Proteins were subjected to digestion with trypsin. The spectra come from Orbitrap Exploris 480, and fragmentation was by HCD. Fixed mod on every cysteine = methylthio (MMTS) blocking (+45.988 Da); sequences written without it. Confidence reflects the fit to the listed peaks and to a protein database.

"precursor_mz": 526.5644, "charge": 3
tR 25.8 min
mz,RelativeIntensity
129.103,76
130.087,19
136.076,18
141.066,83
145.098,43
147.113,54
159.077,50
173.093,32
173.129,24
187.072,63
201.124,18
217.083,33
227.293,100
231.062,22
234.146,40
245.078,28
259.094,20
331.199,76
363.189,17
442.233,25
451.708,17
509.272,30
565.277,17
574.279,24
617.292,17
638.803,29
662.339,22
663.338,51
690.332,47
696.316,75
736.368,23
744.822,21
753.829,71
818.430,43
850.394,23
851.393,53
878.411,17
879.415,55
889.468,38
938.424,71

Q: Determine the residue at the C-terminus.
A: Lysine, symbol K.

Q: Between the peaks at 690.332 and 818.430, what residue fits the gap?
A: Here the gap is 128.098, a match for lysine (K) with its residue mass of 128.095.

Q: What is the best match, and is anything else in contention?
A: ADDEEEAKTEEPSK 99%

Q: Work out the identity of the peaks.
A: y1-18 (129.10) | y1-17 (130.09) | y1 (147.11) | a2 (159.08) | b2 (187.07) | int DE-28 (217.08) | int DD (231.06) | y2 (234.15) | int DE (245.08) | int EE (259.09) | y3 (331.20) | y4-18 (442.23) | y10-18^2 (565.28) | y10^2 (574.28) | y11^2 (638.80) | y6 (690.33) | y12^2 (696.32) | y13-18^2 (744.82) | y13^2 (753.83) | y7 (818.43) | y8 (889.47)

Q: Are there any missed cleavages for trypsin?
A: Yes; the enzyme missed 1, after K8.

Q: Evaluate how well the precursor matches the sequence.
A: Error in ppm: -1.7 (calculated m/z 526.5653).